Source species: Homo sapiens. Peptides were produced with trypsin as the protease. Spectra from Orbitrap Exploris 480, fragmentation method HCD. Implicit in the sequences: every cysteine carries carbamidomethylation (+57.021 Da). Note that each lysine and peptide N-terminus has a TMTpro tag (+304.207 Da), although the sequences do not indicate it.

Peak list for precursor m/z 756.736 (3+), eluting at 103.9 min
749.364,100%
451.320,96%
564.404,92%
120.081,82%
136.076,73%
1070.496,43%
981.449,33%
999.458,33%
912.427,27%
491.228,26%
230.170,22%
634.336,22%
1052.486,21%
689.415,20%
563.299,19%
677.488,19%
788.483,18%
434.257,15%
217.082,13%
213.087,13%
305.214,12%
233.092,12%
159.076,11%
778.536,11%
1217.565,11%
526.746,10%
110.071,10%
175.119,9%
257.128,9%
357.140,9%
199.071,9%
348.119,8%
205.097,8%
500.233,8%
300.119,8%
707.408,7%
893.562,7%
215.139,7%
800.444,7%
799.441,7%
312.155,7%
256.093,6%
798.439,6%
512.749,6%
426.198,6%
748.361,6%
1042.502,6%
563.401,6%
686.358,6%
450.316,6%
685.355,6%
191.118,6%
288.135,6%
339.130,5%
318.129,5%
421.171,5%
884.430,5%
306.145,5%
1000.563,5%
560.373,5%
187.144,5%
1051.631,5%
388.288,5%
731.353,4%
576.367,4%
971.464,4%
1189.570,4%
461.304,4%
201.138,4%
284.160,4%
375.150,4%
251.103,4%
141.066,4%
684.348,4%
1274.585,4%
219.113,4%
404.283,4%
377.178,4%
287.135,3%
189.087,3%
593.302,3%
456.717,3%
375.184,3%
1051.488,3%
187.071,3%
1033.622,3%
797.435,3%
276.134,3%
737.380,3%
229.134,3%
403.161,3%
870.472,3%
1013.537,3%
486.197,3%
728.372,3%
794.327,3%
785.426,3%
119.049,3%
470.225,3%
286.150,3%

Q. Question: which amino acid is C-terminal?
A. Lysine (K)

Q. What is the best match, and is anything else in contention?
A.
1) EEADYSAFGTDTLIK, probability 0.99

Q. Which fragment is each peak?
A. 120.081: F immonium, 136.076: Y immonium, 141.066: int SA-18, 159.076: int SA, 187.071: int AD, 187.144: int TL-28, 189.087: int TD-28, 191.118: int AF-28, 199.071: int TD-18, 205.097: int FG, 215.139: int TL, 217.082: int TD, 219.113: int AF, 233.092: int YS-18, 251.103: int YS, 276.134: int AFG, 288.135: int SAF-18, 300.119: int TDT-18, 305.214: whole tag, 306.145: int SAF, 318.129: int TDT, 375.150: int GTDT, 421.171: int FGTD, 434.257: b1, 451.320: y1, 563.299: b2, 564.404: y2, 634.336: b3, 677.488: y3, 731.353: b4-18, 749.364: b4, 778.536: y4, 884.430: a5, 893.562: y5, 912.427: b5, 971.464: a6, 981.449: b6-18, 999.458: b6, 1033.622: y7-18, 1042.502: a7, 1051.631: y7, 1052.486: b7-18, 1070.496: b7, 1189.570: a8, 1217.565: b8, 1274.585: b9

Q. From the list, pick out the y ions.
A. y1, y2, y3, y4, y5 and y7.